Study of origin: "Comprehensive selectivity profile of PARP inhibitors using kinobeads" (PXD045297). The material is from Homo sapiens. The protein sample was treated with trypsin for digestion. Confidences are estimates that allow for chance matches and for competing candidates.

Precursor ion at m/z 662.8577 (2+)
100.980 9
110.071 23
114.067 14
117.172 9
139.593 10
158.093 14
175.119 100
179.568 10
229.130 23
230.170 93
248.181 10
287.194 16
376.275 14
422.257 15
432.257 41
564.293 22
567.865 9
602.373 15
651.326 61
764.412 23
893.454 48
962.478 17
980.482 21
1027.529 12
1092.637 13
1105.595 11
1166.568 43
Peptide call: (+229.16)-GYNSLESVAR
Reliability: secure
Chemical formula: C54[13C]4H94N15[15N]O19
Precursor mass error: +1.7 ppm
Intensity explained: 71%
Source protein: Ephrin type-A receptor 7 (EPHA7, Q15375)
Position in protein: 948-957
Taxon: Homo sapiens
Observed mass: 1323.701 Da
Specificity: one end was not made by the enzyme
Interpreted peaks: 175.119 -> y1 | 432.257 -> y4 | 287.194 -> b1 | 564.293 -> b3 | 651.326 -> b4 | 764.412 -> b5 | 893.454 -> b6 | 980.482 -> b7 | 158.093 -> y1-NH3 | 229.130 -> y2-NH3 | 962.478 -> b7-H2O | 422.257 -> a2 | 230.170 -> tag ion